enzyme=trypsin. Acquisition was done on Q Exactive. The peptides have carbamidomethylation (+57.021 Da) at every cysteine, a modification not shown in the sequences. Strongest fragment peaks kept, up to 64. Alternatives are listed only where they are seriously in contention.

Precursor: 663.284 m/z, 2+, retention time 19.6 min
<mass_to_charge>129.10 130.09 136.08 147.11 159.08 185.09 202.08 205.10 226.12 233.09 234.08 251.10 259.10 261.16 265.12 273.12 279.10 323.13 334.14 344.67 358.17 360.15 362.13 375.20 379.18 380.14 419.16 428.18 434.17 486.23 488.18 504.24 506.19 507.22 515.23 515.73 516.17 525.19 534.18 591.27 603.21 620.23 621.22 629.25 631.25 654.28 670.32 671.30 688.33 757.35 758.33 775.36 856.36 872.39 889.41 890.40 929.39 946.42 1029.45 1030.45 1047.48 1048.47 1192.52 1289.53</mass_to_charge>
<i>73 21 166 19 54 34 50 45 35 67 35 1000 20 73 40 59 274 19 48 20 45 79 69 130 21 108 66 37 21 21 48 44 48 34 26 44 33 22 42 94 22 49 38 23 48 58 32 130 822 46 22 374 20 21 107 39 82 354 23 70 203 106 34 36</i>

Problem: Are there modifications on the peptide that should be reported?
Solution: Yes. Modification list: deamidation on N1.

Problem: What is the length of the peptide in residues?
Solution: The peptide is 12 residues long.

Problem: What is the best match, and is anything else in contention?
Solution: N[+0.9840]YTGNSPSENNK [99%]

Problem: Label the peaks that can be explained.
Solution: 147.11 (y1+), 261.16 (y2+), 375.20 (y3+), 504.24 (y4+), 591.27 (y5+), 688.33 (y6+), 344.67 (y6++), 775.36 (y7+), 889.41 (y8+), 946.42 (y9+), 279.10 (b2+), 380.14 (b3+), 130.09 (y1-NH3+), 358.17 (y3-NH3+), 486.23 (y4-H2O+), 670.32 (y6-H2O+), 671.30 (y6-NH3+), 757.35 (y7-H2O+), 758.33 (y7-NH3+), 379.18 (y7-H2O++), 929.39 (y9-NH3+), 1029.45 (y10-H2O+), 1030.45 (y10-NH3+), 515.23 (y10-H2O++), 1192.52 (y11-H2O+), 362.13 (b3-H2O+), 419.16 (b4-H2O+), 534.18 (b5-NH3+), 620.23 (b6-H2O+), 621.22 (b6-NH3+), 251.10 (a2+), 654.28 (precursor-H2O++), 159.08 (internal TG), 185.09 (internal SP), 202.08 (internal NS), 259.10 (internal GNS), 265.12 (internal YT), 273.12 (internal TGN), 360.15 (internal TGNS), 428.18 (internal PSEN), 136.08 (immonium Y)

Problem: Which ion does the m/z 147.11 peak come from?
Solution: m/z 147.11 is y1+: the last residue (K), charge 1+.

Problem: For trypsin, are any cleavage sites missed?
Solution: No site was missed.